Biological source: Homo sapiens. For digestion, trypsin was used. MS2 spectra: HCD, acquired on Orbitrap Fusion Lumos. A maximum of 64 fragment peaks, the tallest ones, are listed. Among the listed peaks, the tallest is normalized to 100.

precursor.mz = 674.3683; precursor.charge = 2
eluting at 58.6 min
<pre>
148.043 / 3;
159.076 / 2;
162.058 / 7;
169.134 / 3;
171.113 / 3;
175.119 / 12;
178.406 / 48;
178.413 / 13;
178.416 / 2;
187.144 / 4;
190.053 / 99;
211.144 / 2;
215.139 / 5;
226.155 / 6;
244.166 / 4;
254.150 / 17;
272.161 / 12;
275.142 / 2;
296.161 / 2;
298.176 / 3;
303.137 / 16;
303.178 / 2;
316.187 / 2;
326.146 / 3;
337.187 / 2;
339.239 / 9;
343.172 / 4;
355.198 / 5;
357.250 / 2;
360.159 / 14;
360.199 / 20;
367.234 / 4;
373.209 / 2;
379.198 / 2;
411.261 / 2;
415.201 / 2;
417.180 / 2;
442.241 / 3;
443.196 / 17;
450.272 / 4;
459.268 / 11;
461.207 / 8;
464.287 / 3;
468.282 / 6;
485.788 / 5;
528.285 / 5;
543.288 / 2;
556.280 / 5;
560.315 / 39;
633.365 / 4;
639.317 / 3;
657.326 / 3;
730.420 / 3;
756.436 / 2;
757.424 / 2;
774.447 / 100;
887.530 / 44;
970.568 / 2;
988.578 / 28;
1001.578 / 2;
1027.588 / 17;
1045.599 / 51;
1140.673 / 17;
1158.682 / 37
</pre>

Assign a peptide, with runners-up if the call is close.
1) (ac)-M(ox)LGTITITVGQR, probability 99%

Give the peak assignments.
mz,ion
159.076,internal-GT
162.058,a1
171.113,internal-LG
175.119,y1
187.144,internal-TI-CO
190.053,b1
215.139,internal-TI
254.150,internal-LGT-H2O
272.161,internal-LGT
275.142,a2
296.161,b3-CH4SO
298.176,internal-TIT-H2O
303.137,b2
303.178,y2
316.187,internal-TIT
343.172,y3-NH3
360.159,b3
360.199,y3
373.209,internal-GTIT
442.241,y4-NH3
443.196,b4-H2O
459.268,y4
461.207,b4
485.788,y9-H2O²⁺
543.288,y5-NH3
556.280,b5-H2O
560.315,y5
657.326,b6-H2O
756.436,y7-H2O
757.424,y7-NH3
774.447,y7
887.530,y8
970.568,y9-H2O
988.578,y9
1027.588,y10-H2O
1045.599,y10
1140.673,y11-H2O
1158.682,y11

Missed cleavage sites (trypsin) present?
No missed sites.

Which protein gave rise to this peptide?
Isoform 2 of A-kinase anchor protein 12 (AKAP12, Q02952-2), residues 1 to 12.